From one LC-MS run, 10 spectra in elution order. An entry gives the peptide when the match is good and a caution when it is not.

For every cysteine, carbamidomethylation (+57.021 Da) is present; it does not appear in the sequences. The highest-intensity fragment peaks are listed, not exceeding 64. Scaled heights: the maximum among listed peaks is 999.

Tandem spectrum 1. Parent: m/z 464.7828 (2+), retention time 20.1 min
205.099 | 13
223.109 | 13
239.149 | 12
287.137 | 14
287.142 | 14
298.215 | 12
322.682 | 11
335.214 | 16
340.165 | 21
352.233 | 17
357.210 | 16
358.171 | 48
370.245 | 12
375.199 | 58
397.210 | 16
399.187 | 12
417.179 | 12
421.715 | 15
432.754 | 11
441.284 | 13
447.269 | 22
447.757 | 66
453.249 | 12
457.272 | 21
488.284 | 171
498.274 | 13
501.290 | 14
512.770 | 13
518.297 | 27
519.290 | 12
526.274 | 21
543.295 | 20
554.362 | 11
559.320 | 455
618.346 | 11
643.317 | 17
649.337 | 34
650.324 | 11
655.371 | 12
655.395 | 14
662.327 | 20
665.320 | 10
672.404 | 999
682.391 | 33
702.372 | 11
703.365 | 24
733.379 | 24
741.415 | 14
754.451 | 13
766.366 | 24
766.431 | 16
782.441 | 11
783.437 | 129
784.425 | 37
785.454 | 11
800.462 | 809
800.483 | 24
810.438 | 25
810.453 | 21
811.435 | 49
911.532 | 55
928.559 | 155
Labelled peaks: nothing assigned
Peptide candidates: not identified
Observed mass: 927.551 Da

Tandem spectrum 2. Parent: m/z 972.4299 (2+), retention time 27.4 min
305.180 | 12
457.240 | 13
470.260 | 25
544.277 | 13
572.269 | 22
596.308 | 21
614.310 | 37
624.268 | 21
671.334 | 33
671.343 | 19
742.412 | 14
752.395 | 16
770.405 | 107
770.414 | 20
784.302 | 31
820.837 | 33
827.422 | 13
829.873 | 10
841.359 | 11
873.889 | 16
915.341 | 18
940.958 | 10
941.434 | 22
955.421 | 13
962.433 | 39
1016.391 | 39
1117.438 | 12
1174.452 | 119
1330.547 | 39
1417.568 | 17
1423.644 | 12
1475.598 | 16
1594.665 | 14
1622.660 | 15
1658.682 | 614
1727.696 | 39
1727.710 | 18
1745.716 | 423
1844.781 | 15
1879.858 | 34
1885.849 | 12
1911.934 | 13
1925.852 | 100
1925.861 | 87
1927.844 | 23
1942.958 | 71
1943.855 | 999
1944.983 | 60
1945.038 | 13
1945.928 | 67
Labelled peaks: nothing assigned
Peptide candidates: no peptide assigned
Observed mass: 1942.845 Da

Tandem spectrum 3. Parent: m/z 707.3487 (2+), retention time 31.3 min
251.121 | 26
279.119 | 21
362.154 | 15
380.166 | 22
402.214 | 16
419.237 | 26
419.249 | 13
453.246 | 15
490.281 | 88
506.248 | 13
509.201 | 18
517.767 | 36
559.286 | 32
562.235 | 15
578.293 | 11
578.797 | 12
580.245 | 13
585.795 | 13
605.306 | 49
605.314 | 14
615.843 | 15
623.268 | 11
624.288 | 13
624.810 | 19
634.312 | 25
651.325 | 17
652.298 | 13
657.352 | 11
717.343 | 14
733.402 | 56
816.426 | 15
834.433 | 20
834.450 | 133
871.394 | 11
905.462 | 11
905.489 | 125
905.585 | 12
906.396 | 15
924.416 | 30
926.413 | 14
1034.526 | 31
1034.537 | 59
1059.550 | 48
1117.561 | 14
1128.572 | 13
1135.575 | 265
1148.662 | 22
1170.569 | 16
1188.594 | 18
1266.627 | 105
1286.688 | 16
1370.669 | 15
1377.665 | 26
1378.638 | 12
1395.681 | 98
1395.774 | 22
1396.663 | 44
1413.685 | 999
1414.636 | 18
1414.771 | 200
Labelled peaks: nothing assigned
Peptide candidates: unknown
Observed mass: 1412.683 Da

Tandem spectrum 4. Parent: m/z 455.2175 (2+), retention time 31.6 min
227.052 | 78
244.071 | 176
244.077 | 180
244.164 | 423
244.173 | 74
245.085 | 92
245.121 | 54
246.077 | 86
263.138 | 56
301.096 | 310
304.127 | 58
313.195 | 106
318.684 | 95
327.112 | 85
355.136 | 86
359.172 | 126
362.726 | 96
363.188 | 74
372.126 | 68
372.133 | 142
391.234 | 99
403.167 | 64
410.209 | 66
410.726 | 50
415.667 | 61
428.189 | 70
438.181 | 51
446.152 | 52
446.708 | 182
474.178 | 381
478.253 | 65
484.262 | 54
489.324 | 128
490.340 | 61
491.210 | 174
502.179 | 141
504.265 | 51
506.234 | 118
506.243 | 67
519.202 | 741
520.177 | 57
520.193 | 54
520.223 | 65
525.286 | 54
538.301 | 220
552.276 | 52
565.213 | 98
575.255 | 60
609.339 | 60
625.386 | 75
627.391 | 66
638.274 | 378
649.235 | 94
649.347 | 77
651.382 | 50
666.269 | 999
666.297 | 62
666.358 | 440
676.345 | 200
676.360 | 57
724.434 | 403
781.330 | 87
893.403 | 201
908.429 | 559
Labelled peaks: nothing assigned
Peptide candidates: not identified
Observed mass: 908.420 Da

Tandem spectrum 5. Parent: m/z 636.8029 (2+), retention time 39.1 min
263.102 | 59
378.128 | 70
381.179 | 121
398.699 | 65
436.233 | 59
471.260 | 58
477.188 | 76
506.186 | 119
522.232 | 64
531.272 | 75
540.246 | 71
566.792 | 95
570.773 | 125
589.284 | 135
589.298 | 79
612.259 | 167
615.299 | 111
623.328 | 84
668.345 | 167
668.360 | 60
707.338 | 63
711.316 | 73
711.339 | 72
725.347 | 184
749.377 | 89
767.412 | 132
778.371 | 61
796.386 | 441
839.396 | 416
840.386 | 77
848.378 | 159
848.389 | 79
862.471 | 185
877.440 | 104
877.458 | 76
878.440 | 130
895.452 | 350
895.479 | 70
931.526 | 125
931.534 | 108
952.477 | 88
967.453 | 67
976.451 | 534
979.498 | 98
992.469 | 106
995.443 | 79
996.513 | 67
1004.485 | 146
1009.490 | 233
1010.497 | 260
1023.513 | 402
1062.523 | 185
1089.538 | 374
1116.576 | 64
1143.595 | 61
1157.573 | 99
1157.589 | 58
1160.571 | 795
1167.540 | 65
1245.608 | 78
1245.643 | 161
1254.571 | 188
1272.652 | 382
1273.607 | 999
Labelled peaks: nothing assigned
Peptide candidates: no reliable match
Observed mass: 1271.591 Da

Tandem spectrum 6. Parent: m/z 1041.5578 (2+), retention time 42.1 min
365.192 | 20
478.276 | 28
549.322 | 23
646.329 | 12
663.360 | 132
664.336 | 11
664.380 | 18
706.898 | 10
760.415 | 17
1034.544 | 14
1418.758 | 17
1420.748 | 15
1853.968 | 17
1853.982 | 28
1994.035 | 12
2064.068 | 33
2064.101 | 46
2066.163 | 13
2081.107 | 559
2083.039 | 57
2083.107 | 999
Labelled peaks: nothing assigned
Peptide candidates: unassigned
Observed mass: 2081.101 Da
Several fragments fit a peptide of similar m/z: VQHIANPPADGSSIAYTLVK (2+), giving b3 365.192, b4 478.276, b6 663.360, b7 760.415, y14 1418.758, y18 1853.982

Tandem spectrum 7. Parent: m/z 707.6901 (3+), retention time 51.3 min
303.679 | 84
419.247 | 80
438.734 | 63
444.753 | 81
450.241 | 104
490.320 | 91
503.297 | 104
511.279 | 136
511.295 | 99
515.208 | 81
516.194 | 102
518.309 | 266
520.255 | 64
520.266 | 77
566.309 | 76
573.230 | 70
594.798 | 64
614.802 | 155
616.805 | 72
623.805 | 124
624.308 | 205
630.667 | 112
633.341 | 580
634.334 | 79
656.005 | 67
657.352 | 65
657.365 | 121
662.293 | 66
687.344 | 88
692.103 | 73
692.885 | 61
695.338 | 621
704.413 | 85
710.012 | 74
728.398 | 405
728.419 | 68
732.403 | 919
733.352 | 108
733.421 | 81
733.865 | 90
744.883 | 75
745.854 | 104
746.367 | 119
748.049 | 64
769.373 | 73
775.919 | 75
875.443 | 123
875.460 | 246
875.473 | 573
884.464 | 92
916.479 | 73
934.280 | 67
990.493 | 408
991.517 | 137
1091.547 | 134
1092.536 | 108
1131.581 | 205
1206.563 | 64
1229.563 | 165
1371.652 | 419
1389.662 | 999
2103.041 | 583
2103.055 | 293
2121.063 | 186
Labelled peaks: nothing assigned
Peptide candidates: unknown
Observed mass: 2120.048 Da

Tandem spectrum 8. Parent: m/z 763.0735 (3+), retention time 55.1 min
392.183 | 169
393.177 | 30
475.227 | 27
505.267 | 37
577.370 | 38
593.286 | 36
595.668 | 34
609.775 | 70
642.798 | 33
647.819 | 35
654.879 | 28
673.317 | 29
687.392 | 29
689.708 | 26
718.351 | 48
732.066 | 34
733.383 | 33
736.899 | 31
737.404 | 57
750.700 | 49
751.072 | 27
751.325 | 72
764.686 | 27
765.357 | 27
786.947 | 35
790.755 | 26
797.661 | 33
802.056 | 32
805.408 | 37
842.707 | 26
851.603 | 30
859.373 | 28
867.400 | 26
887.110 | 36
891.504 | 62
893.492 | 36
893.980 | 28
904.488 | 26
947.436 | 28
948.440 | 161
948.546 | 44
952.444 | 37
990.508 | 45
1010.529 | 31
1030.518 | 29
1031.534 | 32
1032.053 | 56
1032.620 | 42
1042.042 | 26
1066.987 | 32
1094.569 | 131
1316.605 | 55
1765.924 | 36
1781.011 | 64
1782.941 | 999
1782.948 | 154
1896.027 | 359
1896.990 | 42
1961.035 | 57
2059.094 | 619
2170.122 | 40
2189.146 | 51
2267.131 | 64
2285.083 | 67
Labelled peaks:
* 1782.941 = y15
* 2059.094 = y17
* 1896.027 = y16
* 392.183 = b3
* 1094.569 = y18 2+
* 751.325 = internal-PDVYFE
* 1032.620 = y9
* 2170.122 = y18-H2O
* 577.370 = y5
* 505.267 = b4
* 1765.924 = y15-NH3
* 475.227 = internal-NNVF
Peptide candidates:
* VEYLPDVYFEKNNVFVLAK (prob. 90%)
Mass error: +2.2 ppm
Intensity explained: 54%
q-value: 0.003
Observed mass: 2286.199 Da

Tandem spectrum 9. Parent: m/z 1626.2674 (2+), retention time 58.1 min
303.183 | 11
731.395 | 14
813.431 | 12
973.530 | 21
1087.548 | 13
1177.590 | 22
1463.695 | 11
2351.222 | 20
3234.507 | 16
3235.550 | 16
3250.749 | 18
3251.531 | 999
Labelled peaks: nothing assigned
Peptide candidates: unassigned
Observed mass: 3250.520 Da

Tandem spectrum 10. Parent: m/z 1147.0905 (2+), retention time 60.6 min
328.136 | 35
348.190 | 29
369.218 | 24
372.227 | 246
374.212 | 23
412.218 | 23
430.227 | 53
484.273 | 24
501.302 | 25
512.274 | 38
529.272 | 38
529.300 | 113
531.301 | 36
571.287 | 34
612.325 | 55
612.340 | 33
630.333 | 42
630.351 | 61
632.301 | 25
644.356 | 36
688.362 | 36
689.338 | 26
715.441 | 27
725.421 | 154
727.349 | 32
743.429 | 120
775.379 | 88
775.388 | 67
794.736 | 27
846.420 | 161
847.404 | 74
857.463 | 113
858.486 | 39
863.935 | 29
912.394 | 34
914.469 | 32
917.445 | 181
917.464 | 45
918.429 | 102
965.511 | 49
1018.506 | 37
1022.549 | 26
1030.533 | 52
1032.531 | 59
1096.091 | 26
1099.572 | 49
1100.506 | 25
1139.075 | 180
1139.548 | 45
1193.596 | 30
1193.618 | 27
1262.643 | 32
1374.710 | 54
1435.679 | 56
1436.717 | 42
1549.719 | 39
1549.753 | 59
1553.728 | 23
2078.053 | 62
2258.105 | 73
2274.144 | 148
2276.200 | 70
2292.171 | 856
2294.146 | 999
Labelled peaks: nothing assigned
Peptide candidates: not identified
Observed mass: 2292.166 Da
Several fragments fit a peptide of similar m/z: ITSQVTLNGNAYIAASGCVPQK (2+), giving y3 372.227, b4 430.227, b5 529.300, b7 743.429, y7 775.379, y8 846.420, y9 917.445, y10 1030.533, b11 1099.572, y11 1193.596, b12 1262.643, y15 1549.753

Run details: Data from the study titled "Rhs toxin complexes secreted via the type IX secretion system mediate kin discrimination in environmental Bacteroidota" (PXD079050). Origin (species): Chryseobacterium nematophagum. The sample: material: culture supernatant (secreted proteins); genotype: wild type; time: overnight culture; extract: TCA precipitation. Digested with trypsin. The peptides were measured on timsTOF HT.